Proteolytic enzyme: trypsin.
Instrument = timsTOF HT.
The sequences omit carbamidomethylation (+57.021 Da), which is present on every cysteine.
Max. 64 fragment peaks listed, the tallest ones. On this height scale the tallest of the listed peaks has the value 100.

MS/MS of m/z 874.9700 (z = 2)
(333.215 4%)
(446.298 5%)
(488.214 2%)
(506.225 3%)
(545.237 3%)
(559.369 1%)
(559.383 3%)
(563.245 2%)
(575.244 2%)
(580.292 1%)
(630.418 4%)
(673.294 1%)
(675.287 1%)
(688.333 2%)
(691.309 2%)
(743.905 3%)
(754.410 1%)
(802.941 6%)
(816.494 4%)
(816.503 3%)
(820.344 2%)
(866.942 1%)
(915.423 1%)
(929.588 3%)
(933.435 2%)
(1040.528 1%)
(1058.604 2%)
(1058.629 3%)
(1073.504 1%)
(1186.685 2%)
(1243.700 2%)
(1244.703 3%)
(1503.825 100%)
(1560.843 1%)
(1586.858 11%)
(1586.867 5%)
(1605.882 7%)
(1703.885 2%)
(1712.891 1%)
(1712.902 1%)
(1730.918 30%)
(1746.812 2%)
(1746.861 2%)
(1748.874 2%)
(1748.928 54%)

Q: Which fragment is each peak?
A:
- y3, 333.215
- y4, 446.298
- b5-H2O, 488.214
- b5, 506.225
- b6-H2O, 545.237
- y5, 559.383
- b6, 563.245
- internal-PYGQE, 575.244
- y6, 630.418
- b7-H2O, 673.294
- internal-PYGQEL, 688.333
- b7, 691.309
- y13-NH3²⁺, 743.905
- y14²⁺, 802.941
- y7, 816.494
- b8, 820.344
- b9-H2O, 915.423
- y8, 929.588
- b9, 933.435
- y9, 1058.629
- y10, 1186.685
- y11, 1243.700
- y11+i, 1244.703
- y13, 1503.825
- y14-H2O, 1586.858
- p, 1748.928

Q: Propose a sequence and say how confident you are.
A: SGTPYGQELWALLSVK
Probability: 99%

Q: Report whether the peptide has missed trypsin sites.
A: None were missed.

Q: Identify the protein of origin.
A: Uncharacterized protein (A0A6M4BD11, Pseudomonas phage), residues 116 to 131.

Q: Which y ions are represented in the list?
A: y3, y4, y5, y6, y7, y8, y9, y10, y11, y13 and y14.

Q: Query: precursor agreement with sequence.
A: Theory gives m/z 874.9645; the error is then +6.3 ppm.